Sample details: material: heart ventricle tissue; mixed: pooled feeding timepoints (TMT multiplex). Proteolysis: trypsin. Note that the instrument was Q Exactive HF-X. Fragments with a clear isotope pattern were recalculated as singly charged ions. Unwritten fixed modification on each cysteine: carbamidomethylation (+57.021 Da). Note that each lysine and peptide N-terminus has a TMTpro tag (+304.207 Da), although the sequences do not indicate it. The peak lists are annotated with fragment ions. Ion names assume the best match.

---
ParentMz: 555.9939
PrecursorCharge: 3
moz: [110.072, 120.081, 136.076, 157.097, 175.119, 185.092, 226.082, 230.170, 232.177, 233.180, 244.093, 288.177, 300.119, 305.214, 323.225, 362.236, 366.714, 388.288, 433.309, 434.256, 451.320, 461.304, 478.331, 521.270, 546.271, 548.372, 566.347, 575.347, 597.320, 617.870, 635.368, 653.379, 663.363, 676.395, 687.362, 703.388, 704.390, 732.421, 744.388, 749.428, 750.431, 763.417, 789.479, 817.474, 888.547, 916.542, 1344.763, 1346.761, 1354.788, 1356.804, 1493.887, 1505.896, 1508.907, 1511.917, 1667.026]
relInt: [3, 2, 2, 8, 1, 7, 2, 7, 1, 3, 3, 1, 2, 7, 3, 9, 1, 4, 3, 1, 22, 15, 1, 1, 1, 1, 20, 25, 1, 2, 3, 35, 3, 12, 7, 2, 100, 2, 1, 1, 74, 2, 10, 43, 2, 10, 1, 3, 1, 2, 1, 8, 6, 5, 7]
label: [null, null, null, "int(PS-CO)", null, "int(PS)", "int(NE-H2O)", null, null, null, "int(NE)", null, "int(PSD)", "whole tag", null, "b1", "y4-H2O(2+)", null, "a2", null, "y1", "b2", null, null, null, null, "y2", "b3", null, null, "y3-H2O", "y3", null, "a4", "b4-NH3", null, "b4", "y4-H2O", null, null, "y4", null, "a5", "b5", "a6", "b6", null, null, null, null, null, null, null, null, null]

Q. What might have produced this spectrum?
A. GVNELVPSDK
Confidence in the match: 99%

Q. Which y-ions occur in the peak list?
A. y1, y2, y3 and y4.

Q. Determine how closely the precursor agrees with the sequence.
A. From the calculated m/z, 555.9938, an error of +0.3 ppm follows.

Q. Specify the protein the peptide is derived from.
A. Titin (TTN, A0A9F5I8Y1), residues 5480 to 5489.